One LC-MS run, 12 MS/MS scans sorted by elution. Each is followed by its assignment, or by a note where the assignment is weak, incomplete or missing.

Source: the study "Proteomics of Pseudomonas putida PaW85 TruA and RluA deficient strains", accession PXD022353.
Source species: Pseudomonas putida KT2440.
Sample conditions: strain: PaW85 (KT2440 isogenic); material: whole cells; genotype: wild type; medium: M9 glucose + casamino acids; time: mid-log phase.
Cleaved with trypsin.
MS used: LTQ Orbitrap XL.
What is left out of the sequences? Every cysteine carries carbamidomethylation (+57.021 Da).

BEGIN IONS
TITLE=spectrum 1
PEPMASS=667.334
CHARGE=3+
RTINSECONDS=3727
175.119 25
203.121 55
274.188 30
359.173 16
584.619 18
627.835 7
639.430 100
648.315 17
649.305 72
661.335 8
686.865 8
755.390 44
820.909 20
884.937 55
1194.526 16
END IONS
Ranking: no confident match

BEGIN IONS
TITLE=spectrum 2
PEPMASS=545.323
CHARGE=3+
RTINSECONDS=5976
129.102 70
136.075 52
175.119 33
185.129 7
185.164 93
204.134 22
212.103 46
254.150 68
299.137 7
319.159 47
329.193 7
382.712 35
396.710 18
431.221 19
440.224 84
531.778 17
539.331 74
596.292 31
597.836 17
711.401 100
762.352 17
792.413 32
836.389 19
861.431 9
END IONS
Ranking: {"VLGAVHNLYKPLPGR": "85%"}
Formula: C76H124N22O18
Calculated monoisotopic mass: 1632.9464 Da
Residues the ladder does not order: V1-L2, G3-V5, H6-K10, P11-L12, P13-G14
What each peak is: y1 175.119, y3 329.193, y5 539.331, y10++ 597.836, y13++ 711.401, a2 185.164, immonium Y 136.075

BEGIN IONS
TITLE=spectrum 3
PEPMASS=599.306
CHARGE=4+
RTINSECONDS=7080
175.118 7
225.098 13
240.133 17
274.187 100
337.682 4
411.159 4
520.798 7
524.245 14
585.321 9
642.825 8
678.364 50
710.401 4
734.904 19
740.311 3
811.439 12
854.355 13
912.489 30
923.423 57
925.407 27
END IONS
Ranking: none found

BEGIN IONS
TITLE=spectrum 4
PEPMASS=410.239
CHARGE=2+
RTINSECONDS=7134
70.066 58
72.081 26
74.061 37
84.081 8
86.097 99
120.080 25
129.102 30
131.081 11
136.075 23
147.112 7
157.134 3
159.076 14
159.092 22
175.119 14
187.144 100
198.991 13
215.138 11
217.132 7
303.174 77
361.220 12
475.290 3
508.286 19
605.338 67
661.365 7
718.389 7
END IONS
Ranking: {"TLPFSVR": "75%"}
What each peak is: y1 175.119, y3 361.220, y4 508.286, y5 605.338, y5++ 303.174, b2 215.138, a1 74.061, a2 187.144, immonium P 70.066, immonium V 72.081, immonium L/I 86.097, immonium F 120.080

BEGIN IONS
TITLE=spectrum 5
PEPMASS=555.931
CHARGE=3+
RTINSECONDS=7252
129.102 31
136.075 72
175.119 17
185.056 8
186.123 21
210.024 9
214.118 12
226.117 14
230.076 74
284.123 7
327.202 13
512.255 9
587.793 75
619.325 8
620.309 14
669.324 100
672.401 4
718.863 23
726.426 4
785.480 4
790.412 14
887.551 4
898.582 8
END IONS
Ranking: {"DNVYGTLEEDAQRR": "90%"}
Formula: C68H108N22O27
Calculated monoisotopic mass: 1664.7754 Da
Residues the ladder does not order: D1-N2, G5-R13
What each peak is: y1 175.119, y10++ 587.793, y11++ 669.324, y12++ 718.863, b2 230.076, NV-CO internal 186.123, NV internal 214.118, immonium Y 136.075

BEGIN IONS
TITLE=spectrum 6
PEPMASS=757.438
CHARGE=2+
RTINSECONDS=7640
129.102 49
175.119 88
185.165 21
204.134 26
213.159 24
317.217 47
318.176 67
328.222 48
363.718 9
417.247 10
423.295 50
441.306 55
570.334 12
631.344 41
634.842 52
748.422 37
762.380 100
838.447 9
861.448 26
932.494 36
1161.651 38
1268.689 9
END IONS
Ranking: no reliable match

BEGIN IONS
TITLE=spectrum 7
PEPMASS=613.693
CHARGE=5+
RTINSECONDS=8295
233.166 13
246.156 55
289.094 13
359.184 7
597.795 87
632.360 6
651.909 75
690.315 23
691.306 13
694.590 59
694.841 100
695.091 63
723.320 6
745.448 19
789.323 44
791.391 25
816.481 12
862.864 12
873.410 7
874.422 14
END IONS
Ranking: unknown

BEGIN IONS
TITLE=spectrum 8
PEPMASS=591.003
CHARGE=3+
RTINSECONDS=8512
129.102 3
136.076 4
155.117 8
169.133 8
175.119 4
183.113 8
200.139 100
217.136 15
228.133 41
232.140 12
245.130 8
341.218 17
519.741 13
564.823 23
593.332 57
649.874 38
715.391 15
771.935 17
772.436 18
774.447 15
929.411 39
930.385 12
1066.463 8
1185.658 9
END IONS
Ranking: unidentified

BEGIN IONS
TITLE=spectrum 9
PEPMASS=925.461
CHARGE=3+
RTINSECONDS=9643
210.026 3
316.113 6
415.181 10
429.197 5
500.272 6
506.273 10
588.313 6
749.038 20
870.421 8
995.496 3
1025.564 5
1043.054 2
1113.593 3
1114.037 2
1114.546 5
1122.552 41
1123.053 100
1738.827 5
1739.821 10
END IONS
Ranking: unassigned

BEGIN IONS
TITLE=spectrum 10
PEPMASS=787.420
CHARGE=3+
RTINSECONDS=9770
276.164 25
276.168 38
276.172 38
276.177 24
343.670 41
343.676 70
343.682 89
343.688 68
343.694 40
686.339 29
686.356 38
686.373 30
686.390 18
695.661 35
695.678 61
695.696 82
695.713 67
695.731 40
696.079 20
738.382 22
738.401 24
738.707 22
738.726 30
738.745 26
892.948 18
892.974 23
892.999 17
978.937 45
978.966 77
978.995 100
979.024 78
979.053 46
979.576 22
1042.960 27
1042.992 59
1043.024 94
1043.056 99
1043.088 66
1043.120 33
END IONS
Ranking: no peptide assigned

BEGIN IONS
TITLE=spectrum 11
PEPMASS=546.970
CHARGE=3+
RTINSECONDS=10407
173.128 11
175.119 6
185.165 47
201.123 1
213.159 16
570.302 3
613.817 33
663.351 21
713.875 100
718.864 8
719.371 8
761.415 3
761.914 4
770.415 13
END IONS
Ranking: {"VLTVSNAFAEIYRR": "90%"}
Formula: C74H119N21O21
Calculated monoisotopic mass: 1637.8889 Da
Residues the ladder does not order: N6-R13
What each peak is: y1 175.119, y9++ 570.302, y10++ 613.817, y11++ 663.351, y12++ 713.875, y13++ 770.415, b2 213.159, y13-H2O++ 761.415, a2 185.165, TV-CO internal 173.128, TV internal 201.123, y13-H2O++ isotope 761.914

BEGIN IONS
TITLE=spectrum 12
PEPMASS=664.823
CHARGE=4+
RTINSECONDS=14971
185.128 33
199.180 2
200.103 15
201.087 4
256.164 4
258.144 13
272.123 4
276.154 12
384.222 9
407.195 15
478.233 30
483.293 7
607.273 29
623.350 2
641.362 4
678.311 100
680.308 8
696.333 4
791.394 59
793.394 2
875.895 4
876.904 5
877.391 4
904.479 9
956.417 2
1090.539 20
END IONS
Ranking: not identified